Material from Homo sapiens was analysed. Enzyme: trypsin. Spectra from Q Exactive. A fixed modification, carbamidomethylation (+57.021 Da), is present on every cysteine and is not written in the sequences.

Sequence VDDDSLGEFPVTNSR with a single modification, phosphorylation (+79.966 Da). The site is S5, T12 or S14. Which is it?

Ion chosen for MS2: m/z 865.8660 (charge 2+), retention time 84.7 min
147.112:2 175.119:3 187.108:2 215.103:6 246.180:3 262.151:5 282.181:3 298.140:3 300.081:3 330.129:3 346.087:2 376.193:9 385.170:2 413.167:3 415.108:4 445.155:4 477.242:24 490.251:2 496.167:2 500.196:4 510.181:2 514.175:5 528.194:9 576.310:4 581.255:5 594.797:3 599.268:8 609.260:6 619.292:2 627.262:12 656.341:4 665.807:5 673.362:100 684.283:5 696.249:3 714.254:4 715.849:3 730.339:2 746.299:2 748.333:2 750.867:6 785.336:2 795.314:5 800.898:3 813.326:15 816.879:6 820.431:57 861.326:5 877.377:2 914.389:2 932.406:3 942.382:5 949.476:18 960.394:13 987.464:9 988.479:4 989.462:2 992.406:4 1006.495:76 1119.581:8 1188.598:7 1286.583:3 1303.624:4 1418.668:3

Localization to S5 is in line with y6 at 673.362, y7 at 820.431 and y9 at 1006.495; localization to T12 is not. Evidence: y6 at 673.362, y7 at 820.431 and y9 at 1006.495. Fits S5. Does not fit S14. Result: site S5, VDDDS[Phospho]LGEFPVTNSR.

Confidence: confident, 99%
Peak assignments:
673.36 y6
1006.50 y9
820.43 y7
477.24 y4
949.48 y8
813.33 b8-H3PO4
960.39 b9-H3PO4
627.26 b6-H3PO4
376.19 y3
1119.58 y10
1188.60 y11-H3PO4
816.88 p-H3PO4++
215.10 b2
684.28 b7-H3PO4
262.15 y2
514.18 b5-H3PO4
576.31 y5
1303.62 y12-H3PO4
988.48 y9-H2O
656.34 y6-NH3
445.16 b4
175.12 y1
330.13 b3
1286.58 y11
346.09 internal-DDD
187.11 a2
989.46 y9-NH3